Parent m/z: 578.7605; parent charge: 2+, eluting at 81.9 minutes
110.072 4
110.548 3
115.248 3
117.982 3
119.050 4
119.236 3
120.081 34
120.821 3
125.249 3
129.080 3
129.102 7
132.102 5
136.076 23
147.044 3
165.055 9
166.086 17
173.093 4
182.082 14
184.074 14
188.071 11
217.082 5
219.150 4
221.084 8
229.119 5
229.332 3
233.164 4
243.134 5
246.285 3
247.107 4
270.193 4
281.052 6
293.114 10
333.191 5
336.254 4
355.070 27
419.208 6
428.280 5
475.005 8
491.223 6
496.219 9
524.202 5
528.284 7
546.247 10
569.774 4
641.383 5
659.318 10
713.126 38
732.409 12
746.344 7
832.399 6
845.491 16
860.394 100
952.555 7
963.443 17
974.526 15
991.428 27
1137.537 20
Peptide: RLEEMSNMF
How sure: almost certain, 99%
Monoisotopic mass: 1155.5053 Da
Error: +1.0 ppm
Cleavages seen: 6 of 8
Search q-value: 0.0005
Source protein: StAR-related lipid transfer protein 7, mitochondrial (STARD7, Q9NQZ5)
Protein positions: 104-112
Neutral mass: 1155.506 Da
Order not fixed by the main ion series: R1-L2
Annotation: 120.081 imm F, 166.086 y1, 270.193 b2, 496.219 b8^2, 528.284 b4, 659.318 b5, 746.344 b6, 832.399 a7, 860.394 b7, 963.443 a8, 991.428 b8

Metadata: Sample species: Homo sapiens. Recorded for this sample: material: primary tumor tissue (colon); clinical group: gastrointestinal stromal tumor; extract: HLA class I peptides (W6/32 immunoprecipitation). Undigested sample; no protease applied. Data were collected on Orbitrap Ascend.